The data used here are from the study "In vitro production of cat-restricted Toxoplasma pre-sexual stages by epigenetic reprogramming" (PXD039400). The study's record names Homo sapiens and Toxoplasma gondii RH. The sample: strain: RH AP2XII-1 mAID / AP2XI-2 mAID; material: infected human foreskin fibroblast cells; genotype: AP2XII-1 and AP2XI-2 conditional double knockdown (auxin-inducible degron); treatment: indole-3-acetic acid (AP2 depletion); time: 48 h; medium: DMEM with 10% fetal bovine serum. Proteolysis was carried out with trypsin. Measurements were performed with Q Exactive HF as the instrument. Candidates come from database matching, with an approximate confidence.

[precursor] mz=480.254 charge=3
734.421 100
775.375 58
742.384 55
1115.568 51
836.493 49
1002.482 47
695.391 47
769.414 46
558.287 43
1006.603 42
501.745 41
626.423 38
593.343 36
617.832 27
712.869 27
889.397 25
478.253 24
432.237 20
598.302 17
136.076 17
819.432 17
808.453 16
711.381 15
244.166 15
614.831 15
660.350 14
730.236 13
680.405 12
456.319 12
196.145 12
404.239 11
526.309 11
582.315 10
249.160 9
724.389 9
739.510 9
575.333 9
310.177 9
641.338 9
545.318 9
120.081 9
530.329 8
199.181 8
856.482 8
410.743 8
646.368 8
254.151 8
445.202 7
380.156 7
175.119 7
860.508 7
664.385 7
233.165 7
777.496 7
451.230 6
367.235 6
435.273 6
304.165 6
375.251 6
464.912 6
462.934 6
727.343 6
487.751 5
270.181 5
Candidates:
1. RGFALDDAGTIFR | confident, 99%
Calculated monoisotopic mass: 1437.7365 Da
Bond coverage: 7 of 12
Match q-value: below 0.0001
From protein: Putative transporter (BN1205_090480, B6KFG9)
Position in protein: 273-285
Precursor neutral mass: 1437.740 Da
Residues whose order the peaks leave open: R1-A4, G9-T10, I11-F12
Peak assignments:
F immonium	120.081
y1	175.119
a4	404.239
b4	432.237
y3	435.273
b5	545.318
y5-H2O	575.333
y5	593.343
y6-H2O	646.368
b6	660.350
y6	664.385
b7	775.375